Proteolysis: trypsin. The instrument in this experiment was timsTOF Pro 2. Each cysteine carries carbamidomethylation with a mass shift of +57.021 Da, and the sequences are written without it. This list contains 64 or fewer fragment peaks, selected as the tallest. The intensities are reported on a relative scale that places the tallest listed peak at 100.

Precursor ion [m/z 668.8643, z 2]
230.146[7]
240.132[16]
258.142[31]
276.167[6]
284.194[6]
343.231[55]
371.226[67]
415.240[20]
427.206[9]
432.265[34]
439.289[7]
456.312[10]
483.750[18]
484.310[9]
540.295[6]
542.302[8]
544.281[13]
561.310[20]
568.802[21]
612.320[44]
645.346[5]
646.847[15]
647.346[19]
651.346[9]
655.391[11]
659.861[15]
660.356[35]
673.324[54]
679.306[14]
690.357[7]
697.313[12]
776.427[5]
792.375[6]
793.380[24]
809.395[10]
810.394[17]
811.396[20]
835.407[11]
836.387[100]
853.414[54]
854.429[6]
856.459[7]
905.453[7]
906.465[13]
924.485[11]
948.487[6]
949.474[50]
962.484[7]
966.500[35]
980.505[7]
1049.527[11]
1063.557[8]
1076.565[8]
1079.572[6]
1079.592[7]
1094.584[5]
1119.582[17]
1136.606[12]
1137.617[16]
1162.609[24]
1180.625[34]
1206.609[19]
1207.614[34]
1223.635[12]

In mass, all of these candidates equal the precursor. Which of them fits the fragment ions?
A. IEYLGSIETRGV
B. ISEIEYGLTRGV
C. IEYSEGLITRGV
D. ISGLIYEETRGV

Result: D, ISGLIYEETRGV.

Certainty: very high, 99%
Annotated peaks: 432.265: y4, 561.310: y5, 853.414: y7, 427.206: y7++, 966.500: y8, 483.750: y8++, 1079.572: y9, 540.295: y9++, 1136.606: y10, 568.802: y10++, 1223.635: y11, 612.320: y11++, 258.142: b3, 371.226: b4, 484.310: b5, 776.427: b7, 905.453: b8, 1162.609: b10, 544.281: y5-NH3, 673.324: y6-NH3, 835.407: y7-H2O, 836.387: y7-NH3, 948.487: y8-H2O, 949.474: y8-NH3, 1119.582: y10-NH3, 1206.609: y11-NH3, 240.132: b3-H2O, 230.146: a3, 659.861: precursor-H2O++, 660.356: precursor-NH3++, 1137.617: y10 isotope